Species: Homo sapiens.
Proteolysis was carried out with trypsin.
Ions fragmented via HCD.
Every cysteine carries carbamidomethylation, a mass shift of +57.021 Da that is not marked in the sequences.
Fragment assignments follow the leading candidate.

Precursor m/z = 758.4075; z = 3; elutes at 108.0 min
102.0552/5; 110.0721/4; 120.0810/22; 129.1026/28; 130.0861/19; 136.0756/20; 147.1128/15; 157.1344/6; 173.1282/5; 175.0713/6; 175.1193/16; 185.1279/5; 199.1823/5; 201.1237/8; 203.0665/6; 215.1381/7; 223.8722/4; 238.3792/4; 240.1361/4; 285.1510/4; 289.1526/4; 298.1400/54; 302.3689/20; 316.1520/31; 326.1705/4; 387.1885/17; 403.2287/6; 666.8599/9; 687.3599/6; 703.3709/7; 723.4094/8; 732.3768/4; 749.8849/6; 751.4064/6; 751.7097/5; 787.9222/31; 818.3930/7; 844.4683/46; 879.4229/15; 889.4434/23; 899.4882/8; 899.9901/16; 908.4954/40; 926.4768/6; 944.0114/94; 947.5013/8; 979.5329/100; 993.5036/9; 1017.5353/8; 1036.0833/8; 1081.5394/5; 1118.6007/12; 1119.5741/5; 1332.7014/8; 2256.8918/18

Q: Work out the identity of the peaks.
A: 175.12 (y1), 703.37 (y6), 818.39 (y7), 889.44 (y8), 1017.54 (y9), 1118.60 (y10), 1332.70 (y12), 666.86 (y12^2), 723.41 (y13^2), 787.92 (y14^2), 844.47 (y15^2), 908.50 (y16^2), 944.01 (y17^2), 979.53 (y18^2), 1036.08 (y19^2), 203.07 (b2), 316.15 (b3), 387.19 (b4), 899.49 (y16-H2O^2), 899.99 (y16-NH3^2), 298.14 (b3-H2O), 175.07 (a2), 157.13 (internal LA-CO), 173.13 (internal SL-CO), 185.13 (internal LA), 201.12 (internal SL), 215.14 (internal IT), 102.06 (immonium E)

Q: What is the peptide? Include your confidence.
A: DSLAAQLEITLTKADSEQLAR
Assignment confidence: 99%
Alternative assignments: none close